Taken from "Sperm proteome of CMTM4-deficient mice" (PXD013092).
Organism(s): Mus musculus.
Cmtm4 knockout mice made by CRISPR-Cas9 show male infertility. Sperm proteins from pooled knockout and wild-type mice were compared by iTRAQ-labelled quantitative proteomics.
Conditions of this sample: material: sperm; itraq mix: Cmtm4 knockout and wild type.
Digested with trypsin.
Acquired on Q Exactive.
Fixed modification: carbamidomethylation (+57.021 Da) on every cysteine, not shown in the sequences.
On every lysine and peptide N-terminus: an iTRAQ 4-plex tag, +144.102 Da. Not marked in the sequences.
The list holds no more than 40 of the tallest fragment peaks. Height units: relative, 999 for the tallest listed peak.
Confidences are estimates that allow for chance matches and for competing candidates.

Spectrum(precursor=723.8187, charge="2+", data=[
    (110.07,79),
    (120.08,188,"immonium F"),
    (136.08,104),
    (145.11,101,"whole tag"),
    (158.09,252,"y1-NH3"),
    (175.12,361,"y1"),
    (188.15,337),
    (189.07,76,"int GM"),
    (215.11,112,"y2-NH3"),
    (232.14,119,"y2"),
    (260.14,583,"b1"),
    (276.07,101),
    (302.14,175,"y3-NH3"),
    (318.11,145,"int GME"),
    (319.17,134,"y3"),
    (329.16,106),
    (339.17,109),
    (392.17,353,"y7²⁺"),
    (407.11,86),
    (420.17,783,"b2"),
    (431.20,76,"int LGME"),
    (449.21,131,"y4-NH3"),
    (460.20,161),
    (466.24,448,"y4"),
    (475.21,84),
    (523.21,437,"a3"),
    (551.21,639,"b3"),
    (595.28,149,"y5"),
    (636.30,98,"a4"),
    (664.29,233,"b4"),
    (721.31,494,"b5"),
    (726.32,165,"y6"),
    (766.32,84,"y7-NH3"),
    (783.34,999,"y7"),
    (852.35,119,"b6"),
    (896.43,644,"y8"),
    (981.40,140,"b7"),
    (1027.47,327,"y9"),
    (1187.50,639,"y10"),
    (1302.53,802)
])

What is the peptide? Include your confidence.
DCMLGMEFSGR
Conf.: high